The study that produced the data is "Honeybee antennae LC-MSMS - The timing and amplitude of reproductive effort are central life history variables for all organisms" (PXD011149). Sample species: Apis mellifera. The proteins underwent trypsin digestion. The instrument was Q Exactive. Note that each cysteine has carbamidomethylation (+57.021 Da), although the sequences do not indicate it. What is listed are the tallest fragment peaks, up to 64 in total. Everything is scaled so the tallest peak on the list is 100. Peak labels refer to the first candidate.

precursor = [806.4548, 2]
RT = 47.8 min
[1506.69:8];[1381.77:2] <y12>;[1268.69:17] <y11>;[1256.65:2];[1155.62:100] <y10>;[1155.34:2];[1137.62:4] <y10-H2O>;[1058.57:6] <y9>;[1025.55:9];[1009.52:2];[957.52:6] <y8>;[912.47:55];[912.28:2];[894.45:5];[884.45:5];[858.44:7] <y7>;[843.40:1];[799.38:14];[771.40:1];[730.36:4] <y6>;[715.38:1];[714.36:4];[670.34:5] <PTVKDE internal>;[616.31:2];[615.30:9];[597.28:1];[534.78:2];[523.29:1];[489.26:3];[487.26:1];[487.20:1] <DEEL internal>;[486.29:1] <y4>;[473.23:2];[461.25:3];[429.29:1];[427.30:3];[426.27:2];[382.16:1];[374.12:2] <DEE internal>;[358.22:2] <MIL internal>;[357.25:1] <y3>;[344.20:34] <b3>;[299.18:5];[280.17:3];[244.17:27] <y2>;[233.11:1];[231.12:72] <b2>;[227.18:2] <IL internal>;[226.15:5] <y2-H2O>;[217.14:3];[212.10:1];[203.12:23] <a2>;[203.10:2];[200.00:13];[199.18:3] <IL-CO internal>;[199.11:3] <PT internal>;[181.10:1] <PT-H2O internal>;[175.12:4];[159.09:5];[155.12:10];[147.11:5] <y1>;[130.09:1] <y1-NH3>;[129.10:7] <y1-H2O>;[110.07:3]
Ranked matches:
1) VMILPTVKDEELPK - 99%
Mods: none | Error: -0.2 ppm | Intensity explained: 64% | Cleavages seen: 11 of 13 | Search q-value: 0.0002